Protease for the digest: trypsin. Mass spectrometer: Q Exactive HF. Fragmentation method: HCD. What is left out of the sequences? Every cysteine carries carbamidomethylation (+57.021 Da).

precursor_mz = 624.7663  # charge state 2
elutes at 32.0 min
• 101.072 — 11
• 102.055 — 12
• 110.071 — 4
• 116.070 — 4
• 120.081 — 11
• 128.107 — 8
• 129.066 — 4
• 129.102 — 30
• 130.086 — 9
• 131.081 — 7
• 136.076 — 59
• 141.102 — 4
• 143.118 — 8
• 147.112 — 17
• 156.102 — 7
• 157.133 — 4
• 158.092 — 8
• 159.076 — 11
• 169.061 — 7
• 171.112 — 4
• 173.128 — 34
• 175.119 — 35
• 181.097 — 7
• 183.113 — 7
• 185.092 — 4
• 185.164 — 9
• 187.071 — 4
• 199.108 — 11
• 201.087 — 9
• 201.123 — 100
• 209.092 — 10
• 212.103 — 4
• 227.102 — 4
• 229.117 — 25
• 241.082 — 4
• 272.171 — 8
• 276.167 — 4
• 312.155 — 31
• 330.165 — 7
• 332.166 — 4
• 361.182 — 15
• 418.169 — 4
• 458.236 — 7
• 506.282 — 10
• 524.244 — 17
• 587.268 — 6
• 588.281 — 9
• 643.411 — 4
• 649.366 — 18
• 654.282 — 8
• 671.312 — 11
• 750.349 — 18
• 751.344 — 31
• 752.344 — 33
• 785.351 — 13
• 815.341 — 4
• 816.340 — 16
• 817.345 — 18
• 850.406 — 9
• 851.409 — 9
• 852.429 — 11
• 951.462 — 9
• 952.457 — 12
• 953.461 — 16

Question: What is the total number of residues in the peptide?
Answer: It has 11 residues.

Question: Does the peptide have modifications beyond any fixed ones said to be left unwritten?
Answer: None.

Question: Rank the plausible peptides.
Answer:
* EGGGYNFYGER 0.99

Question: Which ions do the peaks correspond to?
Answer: [(175.119, "y(1)+"), (361.182, "y(3)+"), (524.244, "y(4)+"), (671.312, "y(5)+"), (785.351, "y(6)+"), (187.071, "b(2)+"), (158.092, "y(1)-NH3+"), (654.282, "y(5)-NH3+"), (169.061, "b(2)-H2O+"), (102.055, "a(1)+"), (159.076, "a(2)+"), (120.081, "F immonium"), (136.076, "Y immonium")]

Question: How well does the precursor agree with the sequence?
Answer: The theoretical m/z is 624.7676, which gives an error of -2.1 ppm.

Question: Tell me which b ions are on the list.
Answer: b2.

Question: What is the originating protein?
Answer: glutathione synthase (PTTT1_LOCUS43518, A0A8J9SDX4), residues 214 to 224.